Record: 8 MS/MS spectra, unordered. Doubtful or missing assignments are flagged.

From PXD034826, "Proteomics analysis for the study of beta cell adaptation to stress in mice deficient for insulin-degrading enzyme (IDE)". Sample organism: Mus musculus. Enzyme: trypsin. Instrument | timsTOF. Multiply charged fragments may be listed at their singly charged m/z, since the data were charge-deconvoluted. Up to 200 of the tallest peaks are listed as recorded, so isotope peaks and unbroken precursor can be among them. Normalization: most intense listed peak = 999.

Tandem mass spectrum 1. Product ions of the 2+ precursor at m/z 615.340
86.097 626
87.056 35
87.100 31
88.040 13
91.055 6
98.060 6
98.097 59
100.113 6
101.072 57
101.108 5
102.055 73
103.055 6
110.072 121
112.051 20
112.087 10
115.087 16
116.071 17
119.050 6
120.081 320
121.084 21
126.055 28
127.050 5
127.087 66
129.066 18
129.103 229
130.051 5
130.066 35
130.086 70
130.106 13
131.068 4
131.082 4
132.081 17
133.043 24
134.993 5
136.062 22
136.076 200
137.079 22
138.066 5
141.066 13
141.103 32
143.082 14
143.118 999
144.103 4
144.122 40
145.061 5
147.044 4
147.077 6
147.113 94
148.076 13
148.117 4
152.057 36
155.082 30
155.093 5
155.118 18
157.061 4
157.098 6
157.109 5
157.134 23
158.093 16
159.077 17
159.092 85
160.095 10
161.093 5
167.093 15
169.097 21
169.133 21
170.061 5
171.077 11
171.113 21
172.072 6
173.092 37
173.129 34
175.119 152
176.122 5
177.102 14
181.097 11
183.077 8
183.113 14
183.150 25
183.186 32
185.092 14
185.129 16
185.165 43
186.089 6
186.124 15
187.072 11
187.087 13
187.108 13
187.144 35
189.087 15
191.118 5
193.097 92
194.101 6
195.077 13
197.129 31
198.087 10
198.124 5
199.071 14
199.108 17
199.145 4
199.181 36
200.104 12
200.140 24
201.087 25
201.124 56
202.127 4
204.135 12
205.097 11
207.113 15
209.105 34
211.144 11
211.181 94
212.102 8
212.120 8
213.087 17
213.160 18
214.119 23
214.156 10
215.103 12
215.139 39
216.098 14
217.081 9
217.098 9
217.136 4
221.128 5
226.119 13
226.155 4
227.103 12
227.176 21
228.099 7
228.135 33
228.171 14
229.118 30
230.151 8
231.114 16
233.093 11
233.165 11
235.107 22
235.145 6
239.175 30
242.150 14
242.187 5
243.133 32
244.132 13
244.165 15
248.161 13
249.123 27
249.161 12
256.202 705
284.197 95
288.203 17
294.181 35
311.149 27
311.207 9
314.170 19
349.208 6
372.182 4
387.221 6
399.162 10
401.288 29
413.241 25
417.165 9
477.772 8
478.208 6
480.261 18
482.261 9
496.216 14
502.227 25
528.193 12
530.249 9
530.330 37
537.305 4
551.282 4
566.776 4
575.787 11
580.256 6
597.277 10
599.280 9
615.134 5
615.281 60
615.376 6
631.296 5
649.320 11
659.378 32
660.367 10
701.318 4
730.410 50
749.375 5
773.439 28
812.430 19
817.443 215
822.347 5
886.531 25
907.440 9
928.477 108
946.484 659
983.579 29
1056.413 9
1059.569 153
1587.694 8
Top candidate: [Carbamidomethyl]-LIESAEELIR 85%
Modified residues: carbamidomethylation on the N-terminus; Protein match: DnaJ homolog subfamily C member 3 (Dnajc3, Q91YW3); Taxon: Mus musculus; Order taken from the database: none
Explained peaks:
- imm L/I, 86.097
- imm L/I isotope, 87.100
- imm E, 102.055
- imm R-17, 112.087
- int SA-28, 131.082
- int SA-18, 141.066
- a1, 143.118
- a1 isotope, 144.122
- y1-18, 157.109
- y1-17, 158.093
- int SA, 159.077
- b1, 171.113
- int AE-28, 173.092
- y1, 175.119
- y1 isotope, 176.122
- int AE-18, 183.077
- int ES-28, 189.087
- int ES-18, 199.071
- int LI-28, 199.181
- int AE, 201.087
- int IE-28, 215.139
- int ES, 217.081
- int LI, 227.176
- int IE, 243.133
- a2, 256.202
- b2, 284.197
- y2, 288.203
- y3, 401.288
- b3, 413.241
- int ESAE, 417.165
- b4-18, 482.261
- y4, 530.330
- y5, 659.378
- y6, 730.410
- y7, 817.443
- y8-18, 928.477
- y8, 946.484
- y9, 1059.569

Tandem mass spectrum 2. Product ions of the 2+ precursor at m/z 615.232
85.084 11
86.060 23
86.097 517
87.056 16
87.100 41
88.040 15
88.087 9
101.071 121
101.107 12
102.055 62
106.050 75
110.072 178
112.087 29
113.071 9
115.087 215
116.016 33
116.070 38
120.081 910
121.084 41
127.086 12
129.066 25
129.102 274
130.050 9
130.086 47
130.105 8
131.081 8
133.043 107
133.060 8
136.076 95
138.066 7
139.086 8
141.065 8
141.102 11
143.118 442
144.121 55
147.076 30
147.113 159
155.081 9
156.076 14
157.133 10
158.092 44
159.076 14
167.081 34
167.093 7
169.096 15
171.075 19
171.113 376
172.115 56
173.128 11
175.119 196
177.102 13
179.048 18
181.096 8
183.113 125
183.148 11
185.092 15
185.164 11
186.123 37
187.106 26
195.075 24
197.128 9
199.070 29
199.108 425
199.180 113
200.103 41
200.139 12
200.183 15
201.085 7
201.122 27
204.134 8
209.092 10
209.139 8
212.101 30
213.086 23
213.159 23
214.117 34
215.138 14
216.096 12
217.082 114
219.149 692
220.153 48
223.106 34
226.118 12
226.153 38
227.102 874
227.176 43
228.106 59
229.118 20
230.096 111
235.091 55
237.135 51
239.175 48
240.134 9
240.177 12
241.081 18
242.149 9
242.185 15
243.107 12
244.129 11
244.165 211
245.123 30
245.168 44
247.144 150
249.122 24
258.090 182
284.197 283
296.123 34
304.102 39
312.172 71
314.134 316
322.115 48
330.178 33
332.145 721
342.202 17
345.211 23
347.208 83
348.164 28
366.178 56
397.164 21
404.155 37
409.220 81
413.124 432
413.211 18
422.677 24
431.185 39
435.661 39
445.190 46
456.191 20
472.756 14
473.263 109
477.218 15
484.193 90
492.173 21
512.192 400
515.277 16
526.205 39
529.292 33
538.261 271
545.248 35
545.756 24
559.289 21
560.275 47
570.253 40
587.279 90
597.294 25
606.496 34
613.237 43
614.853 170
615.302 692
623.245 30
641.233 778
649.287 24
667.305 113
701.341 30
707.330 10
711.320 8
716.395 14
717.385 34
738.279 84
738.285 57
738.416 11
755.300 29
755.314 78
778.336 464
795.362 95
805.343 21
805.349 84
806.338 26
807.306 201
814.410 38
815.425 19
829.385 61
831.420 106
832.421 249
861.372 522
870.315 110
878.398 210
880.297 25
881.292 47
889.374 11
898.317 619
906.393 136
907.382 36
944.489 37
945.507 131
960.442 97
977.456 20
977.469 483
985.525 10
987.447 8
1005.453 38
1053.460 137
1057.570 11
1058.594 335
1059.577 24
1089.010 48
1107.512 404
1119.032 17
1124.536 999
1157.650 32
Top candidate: DC[Carbamidomethyl]HVEPC[Carbamidomethyl]PES 99%
Modified residues: carbamidomethylation on C2 and carbamidomethylation on C7; Protein match: ERO1-like protein beta (Ero1b, Q8R2E9); Taxon: Mus musculus; Order taken from the database: D1-H3
Explained peaks:
- a1, 88.040
- imm E, 102.055
- y1, 106.050
- imm H, 110.072
- imm C(cam), 133.043
- y2-18, 217.082
- y2, 235.091
- y3-18, 314.134
- y3, 332.145
- int HVE-18, 348.164
- int HVE, 366.178
- int C[Carbamidomethyl]HV, 397.164
- b3, 413.124
- a4, 484.193
- y4, 492.173
- b4, 512.192
- int C[Carbamidomethyl]HVE, 526.205
- a5, 613.237
- b5, 641.233
- b6, 738.285
- b7, 898.317

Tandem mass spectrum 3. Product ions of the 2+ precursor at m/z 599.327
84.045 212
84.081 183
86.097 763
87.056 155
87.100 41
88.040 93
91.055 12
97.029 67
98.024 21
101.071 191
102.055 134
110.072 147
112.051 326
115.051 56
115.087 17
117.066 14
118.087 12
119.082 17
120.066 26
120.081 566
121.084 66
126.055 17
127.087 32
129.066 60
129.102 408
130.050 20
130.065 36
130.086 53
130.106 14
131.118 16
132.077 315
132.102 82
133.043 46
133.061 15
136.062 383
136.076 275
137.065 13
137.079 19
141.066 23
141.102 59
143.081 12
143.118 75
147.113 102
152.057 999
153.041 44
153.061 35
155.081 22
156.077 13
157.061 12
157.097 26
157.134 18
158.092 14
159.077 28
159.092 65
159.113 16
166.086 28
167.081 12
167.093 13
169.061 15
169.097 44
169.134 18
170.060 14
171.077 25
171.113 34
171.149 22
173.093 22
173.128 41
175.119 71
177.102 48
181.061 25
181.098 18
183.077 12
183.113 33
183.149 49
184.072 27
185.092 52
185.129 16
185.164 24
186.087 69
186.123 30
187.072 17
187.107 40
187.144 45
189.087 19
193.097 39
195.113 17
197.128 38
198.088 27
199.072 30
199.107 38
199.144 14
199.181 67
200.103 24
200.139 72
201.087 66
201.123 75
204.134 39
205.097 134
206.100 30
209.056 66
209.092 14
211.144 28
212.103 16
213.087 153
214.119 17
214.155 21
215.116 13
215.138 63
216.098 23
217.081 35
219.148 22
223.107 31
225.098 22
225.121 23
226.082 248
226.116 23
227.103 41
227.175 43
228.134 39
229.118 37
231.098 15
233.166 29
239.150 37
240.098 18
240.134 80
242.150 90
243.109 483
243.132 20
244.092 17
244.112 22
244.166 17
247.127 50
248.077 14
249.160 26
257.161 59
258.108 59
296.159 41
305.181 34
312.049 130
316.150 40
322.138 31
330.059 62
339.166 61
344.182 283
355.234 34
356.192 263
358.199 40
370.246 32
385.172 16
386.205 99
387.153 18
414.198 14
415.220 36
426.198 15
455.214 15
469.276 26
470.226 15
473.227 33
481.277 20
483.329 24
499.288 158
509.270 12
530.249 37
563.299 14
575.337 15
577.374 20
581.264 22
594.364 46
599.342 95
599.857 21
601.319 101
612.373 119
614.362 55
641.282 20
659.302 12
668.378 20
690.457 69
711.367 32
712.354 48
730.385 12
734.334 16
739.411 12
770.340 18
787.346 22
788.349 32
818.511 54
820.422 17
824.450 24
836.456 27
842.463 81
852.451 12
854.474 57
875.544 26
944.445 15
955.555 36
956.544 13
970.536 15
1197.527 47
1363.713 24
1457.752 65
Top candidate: NQLLQKEPDL 99%
Modified residues: none; Protein match: Secretogranin-2 (Scg2, Q03517); Taxon: Mus musculus; Order taken from the database: N1-Q2
Explained peaks:
- imm E-18, 84.045
- imm K-17, 84.081
- imm L/I, 86.097
- a1, 87.056
- imm L/I isotope, 87.100
- imm D, 88.040
- imm Q, 101.071
- imm E, 102.055
- y1, 132.102
- a2, 215.116
- b2-18, 225.098
- b2-17, 226.082
- y2-18, 229.118
- b2, 243.109
- b2 isotope, 244.112
- y2, 247.127
- b3-17, 339.166
- y3, 344.182
- int QLL, 355.234
- b3, 356.192
- int LQK, 370.246
- int QKE, 386.205
- y4-18, 455.214
- b4, 469.276
- int KEPD, 470.226
- y4, 473.227
- int LLQK, 483.329
- int LQKE, 499.288
- y5, 601.319
- y6-18, 711.367
- y6-17, 712.354
- y7-18, 824.450
- b7-18, 836.456
- y7, 842.463
- b7, 854.474
- y8, 955.555

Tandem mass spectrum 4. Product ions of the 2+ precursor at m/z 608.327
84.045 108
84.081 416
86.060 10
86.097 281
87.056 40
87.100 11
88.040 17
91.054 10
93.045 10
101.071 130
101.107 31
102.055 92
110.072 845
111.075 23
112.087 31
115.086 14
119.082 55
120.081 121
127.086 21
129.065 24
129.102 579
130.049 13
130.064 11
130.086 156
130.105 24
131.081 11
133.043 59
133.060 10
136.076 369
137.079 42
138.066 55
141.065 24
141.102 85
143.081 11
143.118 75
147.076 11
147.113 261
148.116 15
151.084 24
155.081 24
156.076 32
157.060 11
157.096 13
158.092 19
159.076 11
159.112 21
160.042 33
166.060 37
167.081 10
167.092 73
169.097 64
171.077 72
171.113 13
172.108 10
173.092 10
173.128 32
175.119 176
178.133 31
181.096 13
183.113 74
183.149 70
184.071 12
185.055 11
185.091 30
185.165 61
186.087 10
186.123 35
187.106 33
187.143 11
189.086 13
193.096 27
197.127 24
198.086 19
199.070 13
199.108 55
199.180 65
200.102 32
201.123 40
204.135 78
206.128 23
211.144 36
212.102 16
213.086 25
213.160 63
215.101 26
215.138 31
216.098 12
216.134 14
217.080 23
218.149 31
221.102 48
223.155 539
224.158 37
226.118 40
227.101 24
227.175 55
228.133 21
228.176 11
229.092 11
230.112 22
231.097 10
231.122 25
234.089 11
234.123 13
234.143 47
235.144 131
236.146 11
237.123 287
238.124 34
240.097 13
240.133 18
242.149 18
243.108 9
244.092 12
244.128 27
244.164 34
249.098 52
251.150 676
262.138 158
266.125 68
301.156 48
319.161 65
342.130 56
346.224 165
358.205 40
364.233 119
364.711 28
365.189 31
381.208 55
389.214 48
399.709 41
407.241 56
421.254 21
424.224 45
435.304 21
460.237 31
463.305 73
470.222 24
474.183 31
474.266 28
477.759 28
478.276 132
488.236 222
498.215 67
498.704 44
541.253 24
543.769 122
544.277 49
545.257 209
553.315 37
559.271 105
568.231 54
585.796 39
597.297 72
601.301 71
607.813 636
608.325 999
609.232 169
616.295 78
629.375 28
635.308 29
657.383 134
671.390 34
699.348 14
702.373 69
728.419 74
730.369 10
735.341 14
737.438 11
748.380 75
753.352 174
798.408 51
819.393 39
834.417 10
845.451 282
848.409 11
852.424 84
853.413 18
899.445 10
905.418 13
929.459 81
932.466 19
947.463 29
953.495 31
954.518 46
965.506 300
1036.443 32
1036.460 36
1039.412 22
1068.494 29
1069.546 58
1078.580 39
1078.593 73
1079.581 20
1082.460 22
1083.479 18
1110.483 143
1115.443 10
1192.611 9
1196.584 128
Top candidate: HLLVH[Carbamidomethyl]APEDK 75%
Explained peaks:
- imm E-18, 84.045
- imm K-17, 84.081
- imm L/I, 86.097
- imm L/I isotope, 87.100
- imm D, 88.040
- imm K, 101.107
- imm E, 102.055
- imm H, 110.072
- imm H isotope, 111.075
- y1-18, 129.102
- y1-17, 130.086
- int AP-28, 141.102
- y1, 147.113
- y1 isotope, 148.116
- int AP, 169.097
- int LV-28, 185.165
- int PE-28, 199.108
- int LL-28, 199.180
- int LV, 213.160
- a2, 223.155
- a2 isotope, 224.158
- int PE, 227.101
- int LL, 227.175
- int LL isotope, 228.176
- y2-18, 244.128
- b2, 251.150
- y2, 262.138
- int H[Carbamidomethyl]A, 266.125
- int PED, 342.130
- b3-18, 346.224
- b3, 364.233
- b6^2+, 364.711
- int LVH[Carbamidomethyl], 407.241
- a4, 435.304
- b4, 463.305
- y4-18, 470.222
- b8^2+, 477.759
- int LVH[Carbamidomethyl]A, 478.276
- y4, 488.236
- y5-18, 541.253
- y5, 559.271
- precursor^2+, 608.325
- b5, 657.383
- b6, 728.419
- y6-18, 735.341
- y6, 753.352
- y7-18, 834.417
- y7, 852.424
- b8, 954.518
- y8, 965.506
- b9, 1069.546
- y9, 1078.593

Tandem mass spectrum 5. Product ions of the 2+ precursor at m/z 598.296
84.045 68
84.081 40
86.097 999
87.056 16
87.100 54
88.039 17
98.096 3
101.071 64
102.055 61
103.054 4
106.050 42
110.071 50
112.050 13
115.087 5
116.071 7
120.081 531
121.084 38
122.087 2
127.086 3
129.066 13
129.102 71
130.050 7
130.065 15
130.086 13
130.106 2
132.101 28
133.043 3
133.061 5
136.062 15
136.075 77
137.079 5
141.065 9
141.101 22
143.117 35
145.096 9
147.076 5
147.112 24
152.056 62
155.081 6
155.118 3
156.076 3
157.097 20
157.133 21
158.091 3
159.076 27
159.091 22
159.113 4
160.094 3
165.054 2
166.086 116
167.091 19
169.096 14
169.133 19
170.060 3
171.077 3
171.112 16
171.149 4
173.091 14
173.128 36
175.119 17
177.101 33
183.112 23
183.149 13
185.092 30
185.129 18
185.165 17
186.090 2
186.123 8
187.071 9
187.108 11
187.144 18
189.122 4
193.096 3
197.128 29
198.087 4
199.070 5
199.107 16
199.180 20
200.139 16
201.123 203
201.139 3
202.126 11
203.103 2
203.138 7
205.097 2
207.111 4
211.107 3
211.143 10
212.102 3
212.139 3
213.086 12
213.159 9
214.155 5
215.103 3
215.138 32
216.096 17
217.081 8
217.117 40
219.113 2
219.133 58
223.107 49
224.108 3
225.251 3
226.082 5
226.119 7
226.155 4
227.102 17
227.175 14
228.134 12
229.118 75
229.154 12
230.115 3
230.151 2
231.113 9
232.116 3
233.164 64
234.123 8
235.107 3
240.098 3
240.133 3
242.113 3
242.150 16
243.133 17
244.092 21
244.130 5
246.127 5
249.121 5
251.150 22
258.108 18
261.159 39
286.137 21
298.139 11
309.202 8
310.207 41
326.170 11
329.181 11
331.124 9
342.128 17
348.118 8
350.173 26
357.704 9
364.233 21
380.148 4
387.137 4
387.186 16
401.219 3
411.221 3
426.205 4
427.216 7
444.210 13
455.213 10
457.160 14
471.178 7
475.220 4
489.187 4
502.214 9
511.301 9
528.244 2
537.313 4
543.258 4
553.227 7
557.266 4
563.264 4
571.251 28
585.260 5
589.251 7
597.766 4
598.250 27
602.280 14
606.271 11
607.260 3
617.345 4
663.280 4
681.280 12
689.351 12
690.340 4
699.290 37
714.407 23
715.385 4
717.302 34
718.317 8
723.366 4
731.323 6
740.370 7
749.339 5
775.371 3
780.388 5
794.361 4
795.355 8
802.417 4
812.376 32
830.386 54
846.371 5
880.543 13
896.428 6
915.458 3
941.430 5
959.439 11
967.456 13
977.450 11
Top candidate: DLGTDSQIFIS 85%
Modified residues: none; Protein match: Rab GDP dissociation inhibitor beta (Gdi2, Q61598); Taxon: Mus musculus; Order taken from the database: D1-L2, S6-Q7
Explained peaks:
- imm Q-17, 84.045
- imm L/I, 86.097
- imm L/I isotope, 87.100
- a1, 88.039
- imm Q, 101.071
- y1, 106.050
- imm F, 120.081
- imm F isotope, 121.084
- imm F 2nd isotope, 122.087
- int GT-18, 141.065
- int LG-28, 143.117
- int GT, 159.076
- int LG, 171.112
- int SQ-18, 198.087
- int TD-18, 199.070
- a2, 201.123
- a2 isotope, 202.126
- b2-18, 211.107
- int QI-28, 214.155
- int SQ, 216.096
- int TD, 217.081
- y2, 219.133
- b2, 229.118
- int IF-28, 233.164
- int QI, 242.150
- int IF, 261.159
- b3, 286.137
- int SQI, 329.181
- int DSQ, 331.124
- b4, 387.186
- int DSQI, 444.210
- b5, 502.214
- b7-18, 699.290
- b7, 717.302
- b8-18, 812.376
- b8, 830.386
- b9-18, 959.439
- b9, 977.450

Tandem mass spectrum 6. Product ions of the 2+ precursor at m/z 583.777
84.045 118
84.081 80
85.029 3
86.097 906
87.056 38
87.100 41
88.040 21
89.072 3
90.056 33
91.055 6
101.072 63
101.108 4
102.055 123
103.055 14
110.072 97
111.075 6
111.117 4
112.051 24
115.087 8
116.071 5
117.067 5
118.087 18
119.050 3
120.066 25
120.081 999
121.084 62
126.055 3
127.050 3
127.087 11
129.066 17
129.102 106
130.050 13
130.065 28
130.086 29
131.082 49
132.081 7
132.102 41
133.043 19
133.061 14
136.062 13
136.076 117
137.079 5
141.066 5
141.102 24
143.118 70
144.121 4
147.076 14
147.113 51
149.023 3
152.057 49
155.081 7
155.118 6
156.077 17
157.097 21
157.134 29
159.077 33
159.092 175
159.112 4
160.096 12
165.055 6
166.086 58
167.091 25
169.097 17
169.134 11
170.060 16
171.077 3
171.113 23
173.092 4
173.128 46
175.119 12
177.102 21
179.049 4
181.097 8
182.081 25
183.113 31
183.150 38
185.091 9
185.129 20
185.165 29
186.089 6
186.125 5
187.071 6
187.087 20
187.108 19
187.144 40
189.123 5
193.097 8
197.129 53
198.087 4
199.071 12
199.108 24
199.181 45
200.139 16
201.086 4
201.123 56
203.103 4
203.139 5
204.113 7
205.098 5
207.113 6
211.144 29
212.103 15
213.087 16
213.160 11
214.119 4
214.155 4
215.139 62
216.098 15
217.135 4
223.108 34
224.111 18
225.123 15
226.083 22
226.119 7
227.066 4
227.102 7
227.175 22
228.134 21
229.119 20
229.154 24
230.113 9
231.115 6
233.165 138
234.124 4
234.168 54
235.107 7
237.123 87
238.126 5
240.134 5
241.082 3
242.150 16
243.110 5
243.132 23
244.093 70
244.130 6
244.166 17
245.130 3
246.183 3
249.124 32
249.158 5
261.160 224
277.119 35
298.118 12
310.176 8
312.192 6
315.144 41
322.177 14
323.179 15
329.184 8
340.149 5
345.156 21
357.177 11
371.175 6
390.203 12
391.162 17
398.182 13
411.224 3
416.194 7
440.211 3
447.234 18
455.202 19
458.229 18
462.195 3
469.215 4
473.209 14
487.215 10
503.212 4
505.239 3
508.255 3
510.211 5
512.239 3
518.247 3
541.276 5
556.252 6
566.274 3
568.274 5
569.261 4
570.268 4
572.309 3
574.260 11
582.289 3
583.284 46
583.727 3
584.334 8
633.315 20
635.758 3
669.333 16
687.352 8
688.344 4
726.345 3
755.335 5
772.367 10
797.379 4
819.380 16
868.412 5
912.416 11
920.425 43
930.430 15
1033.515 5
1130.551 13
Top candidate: SAWQTLNEFA 60%
Explained peaks:
- imm E-18, 84.045
- imm L/I, 86.097
- imm N, 87.056
- imm L/I isotope, 87.100
- y1, 90.056
- imm Q, 101.072
- imm E, 102.055
- imm F, 120.081
- imm F isotope, 121.084
- a2, 131.082
- b2-18, 141.066
- b2, 159.077
- imm W, 159.092
- imm W isotope, 160.096
- int TL-28, 187.144
- int TL-18, 197.129
- int LN-28, 200.139
- int QT-18, 212.103
- int TL, 215.139
- int NE-28, 216.098
- int NE-18, 226.083
- int LN, 228.134
- int QT, 230.113
- y2, 237.123
- y2 isotope, 238.126
- int NE, 244.093
- int EF-28, 249.124
- int EF, 277.119
- int WQ, 315.144
- int TLN, 329.184
- b3, 345.156
- int LNE, 357.177
- int NEF, 391.162
- int WQT-18, 398.182
- int WQT, 416.194
- b4-18, 455.202
- y4-18, 462.195
- b4, 473.209
- b5-18, 556.252
- b5, 574.260
- b6-18, 669.333
- b6, 687.352
- b8-18, 912.416
- b8, 930.430

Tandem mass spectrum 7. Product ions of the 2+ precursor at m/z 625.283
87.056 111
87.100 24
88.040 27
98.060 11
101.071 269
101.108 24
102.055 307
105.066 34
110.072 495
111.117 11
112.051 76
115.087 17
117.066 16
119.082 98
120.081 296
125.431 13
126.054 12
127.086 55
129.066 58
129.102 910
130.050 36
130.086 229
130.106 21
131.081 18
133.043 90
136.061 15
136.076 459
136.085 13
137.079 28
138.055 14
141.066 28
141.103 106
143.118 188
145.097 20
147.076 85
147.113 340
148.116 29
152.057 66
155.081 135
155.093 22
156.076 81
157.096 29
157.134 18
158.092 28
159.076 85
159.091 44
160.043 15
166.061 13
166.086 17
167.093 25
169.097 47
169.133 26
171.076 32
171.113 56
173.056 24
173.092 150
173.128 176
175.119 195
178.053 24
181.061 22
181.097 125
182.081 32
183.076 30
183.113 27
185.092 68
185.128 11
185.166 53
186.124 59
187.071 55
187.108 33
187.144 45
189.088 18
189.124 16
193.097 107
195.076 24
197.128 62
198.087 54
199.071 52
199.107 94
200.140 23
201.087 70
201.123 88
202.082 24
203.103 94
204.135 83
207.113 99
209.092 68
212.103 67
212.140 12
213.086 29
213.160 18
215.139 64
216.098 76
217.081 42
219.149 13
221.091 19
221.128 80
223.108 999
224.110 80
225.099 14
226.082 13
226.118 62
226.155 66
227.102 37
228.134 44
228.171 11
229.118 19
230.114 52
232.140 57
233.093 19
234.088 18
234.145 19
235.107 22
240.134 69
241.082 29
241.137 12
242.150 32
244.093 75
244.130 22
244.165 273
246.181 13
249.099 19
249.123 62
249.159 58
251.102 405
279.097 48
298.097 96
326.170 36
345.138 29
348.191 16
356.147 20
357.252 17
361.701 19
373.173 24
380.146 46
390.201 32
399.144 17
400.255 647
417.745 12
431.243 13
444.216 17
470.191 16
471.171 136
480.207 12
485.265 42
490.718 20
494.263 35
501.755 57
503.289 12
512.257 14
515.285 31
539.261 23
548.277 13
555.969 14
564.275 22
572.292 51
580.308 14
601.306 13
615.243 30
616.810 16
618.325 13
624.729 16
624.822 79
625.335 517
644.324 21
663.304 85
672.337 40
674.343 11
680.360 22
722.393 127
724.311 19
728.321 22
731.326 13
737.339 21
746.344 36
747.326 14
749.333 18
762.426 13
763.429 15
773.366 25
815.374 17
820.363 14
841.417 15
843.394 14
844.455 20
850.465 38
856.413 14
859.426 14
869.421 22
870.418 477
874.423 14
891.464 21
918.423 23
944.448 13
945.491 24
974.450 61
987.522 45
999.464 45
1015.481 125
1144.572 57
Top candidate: SYEPQ[Deamidated]EDPGVK 95%
Modified residues: deamidation on Q5; Protein match: Transaldolase (Taldo1, Q93092); Taxon: Mus musculus; Order taken from the database: S1-Y2, P8-G9
Explained peaks:
- imm D, 88.040
- imm K, 101.108
- imm E, 102.055
- y1-18, 129.102
- y1-17, 130.086
- y1-18 isotope, 130.106
- imm Y, 136.076
- imm Y isotope, 137.079
- y1, 147.113
- y1 isotope, 148.116
- a2, 223.108
- a2 isotope, 224.110
- y2-18, 228.171
- b2-18, 233.093
- y2, 246.181
- b2, 251.102
- int EPQ[Deamidated], 356.147
- b3, 380.146
- y4, 400.255
- int PQ[Deamidated]ED, 471.171
- y5, 515.285
- y6, 644.324
- y7, 773.366
- y8, 870.418
- y9, 999.464

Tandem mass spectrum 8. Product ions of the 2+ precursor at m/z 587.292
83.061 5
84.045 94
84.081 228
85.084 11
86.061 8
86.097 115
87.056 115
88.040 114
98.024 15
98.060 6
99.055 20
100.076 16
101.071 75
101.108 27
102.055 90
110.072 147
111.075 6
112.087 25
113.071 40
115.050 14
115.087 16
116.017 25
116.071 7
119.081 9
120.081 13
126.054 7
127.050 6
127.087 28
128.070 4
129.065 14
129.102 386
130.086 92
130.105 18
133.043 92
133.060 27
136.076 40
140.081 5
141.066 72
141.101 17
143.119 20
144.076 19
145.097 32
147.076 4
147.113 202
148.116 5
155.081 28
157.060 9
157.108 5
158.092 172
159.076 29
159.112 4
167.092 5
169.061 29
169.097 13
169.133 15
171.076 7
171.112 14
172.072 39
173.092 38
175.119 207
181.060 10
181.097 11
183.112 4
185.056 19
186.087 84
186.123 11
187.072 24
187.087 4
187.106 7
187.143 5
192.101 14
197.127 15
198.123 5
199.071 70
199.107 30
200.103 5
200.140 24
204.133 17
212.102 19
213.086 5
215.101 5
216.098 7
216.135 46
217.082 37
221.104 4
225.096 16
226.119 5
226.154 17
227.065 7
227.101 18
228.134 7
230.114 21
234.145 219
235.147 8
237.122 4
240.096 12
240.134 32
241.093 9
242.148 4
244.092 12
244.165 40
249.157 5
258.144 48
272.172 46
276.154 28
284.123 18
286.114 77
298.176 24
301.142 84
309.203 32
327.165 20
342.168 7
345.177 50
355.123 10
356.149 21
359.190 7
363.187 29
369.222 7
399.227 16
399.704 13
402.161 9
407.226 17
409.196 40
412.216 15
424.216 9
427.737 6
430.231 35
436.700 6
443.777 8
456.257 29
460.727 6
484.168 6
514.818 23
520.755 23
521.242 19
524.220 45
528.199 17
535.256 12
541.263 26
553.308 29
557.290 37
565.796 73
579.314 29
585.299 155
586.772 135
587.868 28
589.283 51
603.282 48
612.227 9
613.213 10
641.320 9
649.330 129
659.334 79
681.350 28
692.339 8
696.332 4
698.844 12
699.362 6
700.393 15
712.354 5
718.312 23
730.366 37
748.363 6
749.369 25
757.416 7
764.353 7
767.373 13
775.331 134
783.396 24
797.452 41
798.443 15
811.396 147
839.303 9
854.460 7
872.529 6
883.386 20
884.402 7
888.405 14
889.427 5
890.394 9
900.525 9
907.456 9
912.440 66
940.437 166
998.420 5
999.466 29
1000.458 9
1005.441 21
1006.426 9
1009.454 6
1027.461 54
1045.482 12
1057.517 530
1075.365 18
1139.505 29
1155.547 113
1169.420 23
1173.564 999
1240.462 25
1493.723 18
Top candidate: [Carbamidomethyl]-RLEEPEESK 50%
Explained peaks:
- imm E-18, 84.045
- imm K-17, 84.081
- imm K-17 isotope, 85.084
- imm L/I, 86.097
- imm K, 101.108
- imm E, 102.055
- imm R-17, 112.087
- y1-18, 129.102
- y1-17, 130.086
- y1-18 isotope, 130.105
- y1, 147.113
- y1 isotope, 148.116
- y2-18, 216.135
- y2, 234.145
- y2 isotope, 235.147
- b2-18, 309.203
- y3-18, 345.177
- y3, 363.187
- b3, 456.257
- b4, 585.299
- y5, 589.283
- a6, 783.396
- b6, 811.396
- a7, 912.440
- b7, 940.437
- b8-18, 1009.454
- b8, 1027.461